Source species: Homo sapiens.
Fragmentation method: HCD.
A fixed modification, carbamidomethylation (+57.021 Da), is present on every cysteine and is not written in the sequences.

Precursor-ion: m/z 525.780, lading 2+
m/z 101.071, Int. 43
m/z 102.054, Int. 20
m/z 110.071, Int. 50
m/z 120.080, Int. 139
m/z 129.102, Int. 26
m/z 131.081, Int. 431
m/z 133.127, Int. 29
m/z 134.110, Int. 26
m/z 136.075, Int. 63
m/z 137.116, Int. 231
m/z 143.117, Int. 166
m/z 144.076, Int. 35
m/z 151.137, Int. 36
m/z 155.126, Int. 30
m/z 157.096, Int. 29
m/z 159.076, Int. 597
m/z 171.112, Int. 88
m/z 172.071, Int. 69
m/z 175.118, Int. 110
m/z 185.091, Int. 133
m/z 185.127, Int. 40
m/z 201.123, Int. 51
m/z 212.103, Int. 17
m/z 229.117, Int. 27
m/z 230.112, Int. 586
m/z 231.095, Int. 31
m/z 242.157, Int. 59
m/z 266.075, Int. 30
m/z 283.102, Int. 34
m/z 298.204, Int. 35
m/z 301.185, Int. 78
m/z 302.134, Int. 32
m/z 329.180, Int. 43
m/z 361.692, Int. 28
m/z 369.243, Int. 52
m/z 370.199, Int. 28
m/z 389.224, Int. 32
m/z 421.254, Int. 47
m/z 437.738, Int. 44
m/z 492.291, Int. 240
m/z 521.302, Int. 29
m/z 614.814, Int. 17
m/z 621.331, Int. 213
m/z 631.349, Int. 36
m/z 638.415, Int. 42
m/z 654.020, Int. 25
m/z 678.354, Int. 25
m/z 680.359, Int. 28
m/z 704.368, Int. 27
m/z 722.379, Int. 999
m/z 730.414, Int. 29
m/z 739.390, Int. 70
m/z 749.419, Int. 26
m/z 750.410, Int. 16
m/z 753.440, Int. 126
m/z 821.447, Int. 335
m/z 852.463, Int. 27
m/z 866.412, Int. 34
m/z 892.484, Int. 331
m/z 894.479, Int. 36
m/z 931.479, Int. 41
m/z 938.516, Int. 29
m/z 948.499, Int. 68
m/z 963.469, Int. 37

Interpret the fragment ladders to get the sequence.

The precursor sits at m/z 525.780 with charge 2+, so the neutral mass is 1049.545 Da.

The y series goes from the C-terminus, and its starting value is water plus a proton (19.018):
y1 175.118: +156.100 = R
y3 421.254: +246.136 = a gap consistent with F + V
y4 492.291: +71.037 = A
y5 621.331: +129.040 = E
y6 722.379: +101.048 = T
y7 821.447: +99.068 = V
y8 892.484: +71.037 = A
Difference between MH+ and the last y ion: 158.07 = a gap consistent with A + S, or G + T

b series from the N-terminal end, starting value H+ (1.007):
b2 159.076: +158.069 = a gap consistent with A + S, or G + T
b3 230.112: +71.036 = A
b4 329.180: +99.068 = V

The steps fix (158.069 Da)AVTEA(246.136 Da)R, where a mass stands for residues that they leave open.

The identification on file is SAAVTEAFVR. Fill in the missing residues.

The gap of 158.069 is SA, calculated 158.069.
The gap of 246.136 is FV, calculated 246.137.
Its calculated mass is 1049.551 Da, and the precursor gives 1049.545.

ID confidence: 99%
Ion assignments: immonium E at 102.05; immonium F at 120.08; a(2) at 131.08; internal AV-CO at 143.12; b(2) at 159.08; internal AV at 171.11; y(1) at 175.12; internal VT at 201.12; b(3)-H2O at 212.10; b(3) at 230.11; internal TE at 231.10; a(4) at 301.19; internal TEA at 302.13; b(4) at 329.18; y(6)++ at 361.69; y(3) at 421.25; y(8)-H2O++ at 437.74; y(4) at 492.29; y(5) at 621.33; y(6)-H2O at 704.37; y(6) at 722.38; y(7) at 821.45; y(8) at 892.48